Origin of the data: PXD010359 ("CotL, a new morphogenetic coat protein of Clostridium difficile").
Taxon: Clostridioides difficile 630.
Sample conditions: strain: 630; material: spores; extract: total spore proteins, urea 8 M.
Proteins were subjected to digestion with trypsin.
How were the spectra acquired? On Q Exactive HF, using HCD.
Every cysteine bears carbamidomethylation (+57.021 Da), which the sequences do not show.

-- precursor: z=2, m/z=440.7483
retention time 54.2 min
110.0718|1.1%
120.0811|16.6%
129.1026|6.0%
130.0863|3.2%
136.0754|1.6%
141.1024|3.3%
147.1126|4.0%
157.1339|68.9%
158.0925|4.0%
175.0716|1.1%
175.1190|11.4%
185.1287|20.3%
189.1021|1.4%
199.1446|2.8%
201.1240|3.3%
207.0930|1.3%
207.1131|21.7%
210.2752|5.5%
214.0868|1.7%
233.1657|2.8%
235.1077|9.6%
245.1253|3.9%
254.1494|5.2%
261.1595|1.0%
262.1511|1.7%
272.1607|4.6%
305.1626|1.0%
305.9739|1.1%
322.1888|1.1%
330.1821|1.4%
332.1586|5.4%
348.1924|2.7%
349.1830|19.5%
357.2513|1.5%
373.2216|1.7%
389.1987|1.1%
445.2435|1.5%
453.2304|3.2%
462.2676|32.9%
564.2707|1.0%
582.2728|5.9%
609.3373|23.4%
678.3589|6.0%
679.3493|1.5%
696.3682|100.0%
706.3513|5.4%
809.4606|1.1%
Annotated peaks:
| m/z | ion |
|---|---|
| 175.1190 | y1 +R |
| 262.1511 | y2 +S |
| 349.1830 | y3 +S |
| 462.2676 | y4 +L |
| 609.3373 | y5 +F |
| 696.3682 | y6 +S |
| 185.1287 | b2 +AL |
| 272.1607 | b3 +S |
| 158.0925 | y1-NH3 |
| 245.1253 | y2-NH3 |
| 332.1586 | y3-NH3 |
| 445.2435 | y4-NH3 |
| 678.3589 | y6-H2O |
| 254.1494 | b3-H2O |
| 157.1339 | a2 |
| 175.0716 | internal SS |
| 201.1240 | internal LS |
| 207.1131 | internal SF-CO |
| 233.1657 | internal FL-CO |
| 235.1077 | internal SF |
| 261.1595 | internal FL |
| 330.1821 | internal LSF-H2O |
| 348.1924 | internal LSF |
| 120.0811 | imm F |
Ranking:
1. ALSFLSSR | 0.99
Modified residues: none | Chemical formula: C39H65N11O12 | Theoretical neutral mass: 879.4814 Da | Matched intensity: 87% | Bonds covered: 6 of 7 | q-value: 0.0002 | Protein's organism: Clostridioides difficile | Measured neutral mass: 879.482 Da